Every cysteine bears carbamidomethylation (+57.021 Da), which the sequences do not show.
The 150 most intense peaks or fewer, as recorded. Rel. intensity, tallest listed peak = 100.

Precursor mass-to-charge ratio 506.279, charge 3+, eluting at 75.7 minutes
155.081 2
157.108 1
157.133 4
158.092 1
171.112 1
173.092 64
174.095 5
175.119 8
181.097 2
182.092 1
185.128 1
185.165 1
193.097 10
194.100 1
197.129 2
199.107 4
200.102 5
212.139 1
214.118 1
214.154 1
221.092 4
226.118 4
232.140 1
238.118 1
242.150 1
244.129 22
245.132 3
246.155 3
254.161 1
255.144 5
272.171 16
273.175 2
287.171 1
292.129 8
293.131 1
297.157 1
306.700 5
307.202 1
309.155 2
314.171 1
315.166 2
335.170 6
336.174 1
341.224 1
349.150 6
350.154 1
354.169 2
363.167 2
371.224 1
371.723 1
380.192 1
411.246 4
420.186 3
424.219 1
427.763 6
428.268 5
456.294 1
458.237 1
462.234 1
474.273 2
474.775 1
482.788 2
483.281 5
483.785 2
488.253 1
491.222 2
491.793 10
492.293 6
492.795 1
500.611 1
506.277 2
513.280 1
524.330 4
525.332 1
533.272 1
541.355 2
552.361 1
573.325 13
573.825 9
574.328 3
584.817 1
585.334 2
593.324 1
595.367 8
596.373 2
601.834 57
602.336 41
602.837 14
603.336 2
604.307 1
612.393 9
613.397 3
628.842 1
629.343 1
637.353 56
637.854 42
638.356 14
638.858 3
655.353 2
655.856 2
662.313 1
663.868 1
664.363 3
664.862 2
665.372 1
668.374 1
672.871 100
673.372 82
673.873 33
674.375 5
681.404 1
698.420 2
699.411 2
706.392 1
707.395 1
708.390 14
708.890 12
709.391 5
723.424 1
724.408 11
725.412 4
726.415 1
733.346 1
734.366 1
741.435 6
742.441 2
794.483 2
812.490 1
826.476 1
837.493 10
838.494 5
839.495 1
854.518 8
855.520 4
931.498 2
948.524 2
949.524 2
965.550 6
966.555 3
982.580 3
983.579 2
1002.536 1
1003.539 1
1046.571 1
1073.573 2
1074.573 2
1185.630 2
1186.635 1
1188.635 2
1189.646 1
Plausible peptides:
1. TAAAGYQLEALRPR: 0.99
Mods: none; Neutral mass: 1515.815 Da; Residues whose order the peaks leave open: L11-R12
Marked peaks: 175.12 [y1]; 272.17 [y2]; 541.36 [y4]; 612.39 [y5]; 306.70 [y5²⁺]; 741.44 [y6]; 371.22 [y6²⁺]; 854.52 [y7]; 427.76 [y7²⁺]; 982.58 [y8]; 491.79 [y8²⁺]; 573.33 [y9²⁺]; 601.83 [y10²⁺]; 637.35 [y11²⁺]; 672.87 [y12²⁺]; 708.39 [y13²⁺]; 173.09 [b2]; 244.13 [b3]; 315.17 [b4]; 157.11 [y1-H2O]; 158.09 [y1-NH3]; 254.16 [y2-H2O]; 255.14 [y2-NH3]; 411.25 [y3-NH3]; 524.33 [y4-NH3]; 595.37 [y5-NH3]; 723.42 [y6-H2O]; 724.41 [y6-NH3]; 837.49 [y7-NH3]; 965.55 [y8-NH3]; 482.79 [y8-H2O²⁺]; 483.28 [y8-NH3²⁺]; 1185.63 [y10-NH3]; 593.32 [y10-NH3²⁺]; 628.84 [y11-NH3²⁺]; 663.87 [y12-H2O²⁺]; 664.36 [y12-NH3²⁺]; 155.08 [b2-H2O]; 226.12 [b3-H2O]; 297.16 [b4-H2O]; 287.17 [a4]; 506.28 [prec³⁺]; 157.13 [int(AL-CO)]; 185.13 [int(AL)]; 193.10 [int(GY-CO)]; 200.10 [int(AAG)]; 214.12 [int(AAA)]; 214.15 [int(QL-CO)]; 221.09 [int(GY)]; 242.15 [int(QL)]; 292.13 [int(YQ)]; 314.17 [int(LEA)]; 349.15 [int(GYQ)]; 363.17 [int(AAGY)]; 420.19 [int(AGYQ)]; 462.23 [int(GYQL)]; 174.10 [b2 isotope]; 194.10 [int(GY-CO) isotope]; 245.13 [b3 isotope]; 273.18 [y2 isotope]; 293.13 [int(YQ) isotope]; 307.20 [y5²⁺ isotope]; 350.15 [int(GYQ) isotope]; 371.72 [y6²⁺ isotope]; 428.27 [y7²⁺ isotope]; 483.79 [y8-NH3²⁺ isotope]; 492.29 [y8²⁺ isotope]; 492.80 [y8²⁺ 2nd isotope]; 525.33 [y4-NH3 isotope]; 573.83 [y9²⁺ isotope]; 574.33 [y9²⁺ 2nd isotope]; 596.37 [y5-NH3 isotope]; 602.34 [y10²⁺ isotope]; 602.84 [y10²⁺ 2nd isotope]; 603.34 [y10²⁺ 3rd isotope]; 613.40 [y5 isotope]; 629.34 [y11-NH3²⁺ isotope]; 637.85 [y11²⁺ isotope]; 638.36 [y11²⁺ 2nd isotope]; 638.86 [y11²⁺ 3rd isotope]; 664.86 [y12-NH3²⁺ isotope]; 673.37 [y12²⁺ isotope]; 673.87 [y12²⁺ 2nd isotope]; 674.38 [y12²⁺ 3rd isotope]; 708.89 [y13²⁺ isotope]; 709.39 [y13²⁺ 2nd isotope]; 725.41 [y6-NH3 isotope]; 726.42 [y6-NH3 2nd isotope]; 742.44 [y6 isotope]; 838.49 [y7-NH3 isotope]; 839.50 [y7-NH3 2nd isotope]; 855.52 [y7 isotope]; 966.56 [y8-NH3 isotope]; 983.58 [y8 isotope]; 1186.64 [y10-NH3 isotope]

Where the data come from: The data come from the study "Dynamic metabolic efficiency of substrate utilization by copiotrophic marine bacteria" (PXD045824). Species listed for the study: Alteromonas macleodii and Ruegeria pomeroyi DSS-3. Sample details: strain: DSS-3; material: cells; medium: acetate. Proteins were subjected to digestion with trypsin. Mass spectrometer: Orbitrap Fusion.